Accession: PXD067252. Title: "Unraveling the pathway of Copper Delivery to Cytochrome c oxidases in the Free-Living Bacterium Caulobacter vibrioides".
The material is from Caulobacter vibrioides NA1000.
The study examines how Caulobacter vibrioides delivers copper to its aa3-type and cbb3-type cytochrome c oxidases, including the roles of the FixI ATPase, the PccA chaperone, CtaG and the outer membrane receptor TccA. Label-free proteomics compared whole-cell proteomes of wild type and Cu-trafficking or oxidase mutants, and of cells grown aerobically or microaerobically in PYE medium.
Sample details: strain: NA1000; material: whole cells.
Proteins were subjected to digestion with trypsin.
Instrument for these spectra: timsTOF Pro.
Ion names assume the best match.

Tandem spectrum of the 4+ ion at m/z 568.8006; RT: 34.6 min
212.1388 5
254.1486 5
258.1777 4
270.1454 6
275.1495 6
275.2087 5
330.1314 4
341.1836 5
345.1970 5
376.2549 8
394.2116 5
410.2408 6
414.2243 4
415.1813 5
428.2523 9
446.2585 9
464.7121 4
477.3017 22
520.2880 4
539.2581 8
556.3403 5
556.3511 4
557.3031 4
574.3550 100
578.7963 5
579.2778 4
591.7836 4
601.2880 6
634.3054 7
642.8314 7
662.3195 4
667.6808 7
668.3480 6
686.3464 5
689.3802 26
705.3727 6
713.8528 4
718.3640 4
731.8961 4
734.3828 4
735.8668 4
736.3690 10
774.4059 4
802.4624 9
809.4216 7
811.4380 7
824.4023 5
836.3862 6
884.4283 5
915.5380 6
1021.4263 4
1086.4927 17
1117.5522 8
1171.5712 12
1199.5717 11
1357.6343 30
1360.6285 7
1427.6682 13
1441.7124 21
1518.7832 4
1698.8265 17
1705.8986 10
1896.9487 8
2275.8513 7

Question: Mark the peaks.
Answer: 254.1486 (b3-H2O) | 258.1777 (y2-NH3) | 275.2087 (y2) | 341.1836 (b4-H2O) | 345.1970 (y6^2) | 376.2549 (y3) | 415.1813 (int(DPTT)) | 428.2523 (int(PTTK)) | 477.3017 (y4) | 556.3403 (y5-H2O) | 574.3550 (y5) | 667.6808 (y18^3) | 689.3802 (y6) | 705.3727 (y19^3) | 731.8961 (y13^2) | 734.3828 (y20^3) | 735.8668 (b14^2) | 802.4624 (y7) | 915.5380 (y8) | 1357.6343 (b13) | 1698.8265 (b16) | 1896.9487 (b18)

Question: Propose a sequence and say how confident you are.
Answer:
1) ASLSADHKPTFSDLLDPTTKK 99%